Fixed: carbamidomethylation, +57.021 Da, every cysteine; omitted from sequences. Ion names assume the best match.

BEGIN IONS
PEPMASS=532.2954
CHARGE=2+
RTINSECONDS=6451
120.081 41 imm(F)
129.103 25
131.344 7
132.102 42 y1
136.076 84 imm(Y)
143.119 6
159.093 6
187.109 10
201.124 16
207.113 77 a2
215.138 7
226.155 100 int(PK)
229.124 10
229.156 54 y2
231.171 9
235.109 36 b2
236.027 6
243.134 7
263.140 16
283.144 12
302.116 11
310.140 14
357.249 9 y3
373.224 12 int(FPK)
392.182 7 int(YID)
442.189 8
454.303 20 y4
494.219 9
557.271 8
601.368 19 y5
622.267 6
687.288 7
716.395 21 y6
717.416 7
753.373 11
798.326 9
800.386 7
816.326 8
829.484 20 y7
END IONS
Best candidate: AYIDFPKPL
ID confidence: 0.99
Modifications: none | Molecular formula: C53H78N10O13 | Backbone bonds with an ion: 7 of 8 | Organism: Danio rerio | Measured neutral mass: 1062.576 Da | Specificity: one end was not made by the enzyme | Stretches of unproven order: A1-Y2

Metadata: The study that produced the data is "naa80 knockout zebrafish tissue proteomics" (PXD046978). The sample under study is from Danio rerio. Sample conditions: material: gut; genotype: wild type. The peptides result from digestion with trypsin. The peptide ions were fragmented by HCD; the mass spectrometer was Orbitrap Exploris 480.